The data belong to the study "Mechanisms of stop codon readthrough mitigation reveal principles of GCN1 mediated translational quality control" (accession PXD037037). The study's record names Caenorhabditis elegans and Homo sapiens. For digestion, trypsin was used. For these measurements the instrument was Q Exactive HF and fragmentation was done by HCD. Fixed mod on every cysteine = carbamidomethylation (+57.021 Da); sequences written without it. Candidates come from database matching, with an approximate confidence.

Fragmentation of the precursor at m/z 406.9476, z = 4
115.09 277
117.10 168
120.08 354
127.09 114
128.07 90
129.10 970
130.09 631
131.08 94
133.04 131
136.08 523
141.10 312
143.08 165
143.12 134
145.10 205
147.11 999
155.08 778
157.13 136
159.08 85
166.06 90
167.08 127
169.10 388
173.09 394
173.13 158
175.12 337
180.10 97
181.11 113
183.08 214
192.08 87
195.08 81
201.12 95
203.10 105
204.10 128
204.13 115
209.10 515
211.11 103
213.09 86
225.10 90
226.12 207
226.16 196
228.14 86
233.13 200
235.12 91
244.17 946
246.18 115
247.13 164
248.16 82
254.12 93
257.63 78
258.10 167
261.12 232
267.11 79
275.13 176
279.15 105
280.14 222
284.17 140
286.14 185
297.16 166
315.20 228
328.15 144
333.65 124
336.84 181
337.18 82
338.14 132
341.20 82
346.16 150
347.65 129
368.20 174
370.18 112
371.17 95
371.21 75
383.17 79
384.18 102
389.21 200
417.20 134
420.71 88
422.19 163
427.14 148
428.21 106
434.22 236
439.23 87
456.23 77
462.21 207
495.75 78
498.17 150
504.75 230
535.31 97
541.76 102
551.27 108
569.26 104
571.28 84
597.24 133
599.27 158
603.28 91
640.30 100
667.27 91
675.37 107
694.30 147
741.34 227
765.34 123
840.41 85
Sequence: EAAAHHPAVCEHAPK, probability 0.99
Modifications: only the fixed ones
Elemental formula: C69H105N23O21S
Monoisotopic mass: 1623.7576 Da
Precursor mass error: +2.3 ppm
Protein: CCHC-type domain-containing protein (CELE_F15D4.5, Q93513)
Position in protein: 449-463
Order not fixed by the main ion series: E1-A4, C10-H12
Peak identities:
129.10,y1-H2O
130.09,y1-NH3
133.04,Imm-C(cam)
147.11,y1
173.09,a2
183.08,b2-H2O
226.16,y2-H2O
244.17,y2
254.12,b3-H2O
280.14,int. AAH
315.20,y3
336.84,y9^3+
338.14,int. EHA
346.16,int. AHH
371.17,y6^2+
384.18,b8-H2O^2+
417.20,int. AAHH
420.71,y7^2+
428.21,y11^3+
456.23,y8^2+
462.21,b5-H2O
504.75,y9^2+
599.27,b6-H2O
694.30,int. PAVCEH
741.34,y6
840.41,y7